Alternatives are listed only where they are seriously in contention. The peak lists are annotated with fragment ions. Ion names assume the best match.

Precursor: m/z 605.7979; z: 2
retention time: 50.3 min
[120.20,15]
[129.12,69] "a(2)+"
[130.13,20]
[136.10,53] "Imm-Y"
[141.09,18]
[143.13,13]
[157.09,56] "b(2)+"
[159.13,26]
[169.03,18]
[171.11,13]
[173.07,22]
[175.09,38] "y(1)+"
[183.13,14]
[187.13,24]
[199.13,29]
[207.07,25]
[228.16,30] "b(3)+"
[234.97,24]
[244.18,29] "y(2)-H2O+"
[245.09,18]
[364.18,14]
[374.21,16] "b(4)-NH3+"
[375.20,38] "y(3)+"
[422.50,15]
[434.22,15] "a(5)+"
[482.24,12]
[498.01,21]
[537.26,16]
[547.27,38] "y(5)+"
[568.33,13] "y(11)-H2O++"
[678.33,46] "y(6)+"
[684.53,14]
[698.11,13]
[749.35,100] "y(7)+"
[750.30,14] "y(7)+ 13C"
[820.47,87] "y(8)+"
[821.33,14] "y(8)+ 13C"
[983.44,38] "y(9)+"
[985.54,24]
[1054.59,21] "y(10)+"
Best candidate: GVAYAAMGDLSR
How sure: 99%
PTMs: none
Calculated monoisotopic mass: 1209.5812 Da
Share of listed intensity explained: 64%
Cleavages seen: 8 of 11

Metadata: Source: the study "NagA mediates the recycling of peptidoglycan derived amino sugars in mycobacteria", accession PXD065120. Material from Mycolicibacterium smegmatis was analysed. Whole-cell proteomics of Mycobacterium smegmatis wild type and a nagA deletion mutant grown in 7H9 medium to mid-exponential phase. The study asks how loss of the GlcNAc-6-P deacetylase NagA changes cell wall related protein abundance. The sample: material: whole cells; medium: Middlebrook 7H9; time: mid-exponential phase (OD600 0.8); genotype: nagA deletion mutant. Digestion of the proteins employed trypsin. The instrument was Orbitrap Fusion. MS2 resolution: low (0.5 m/z tolerance).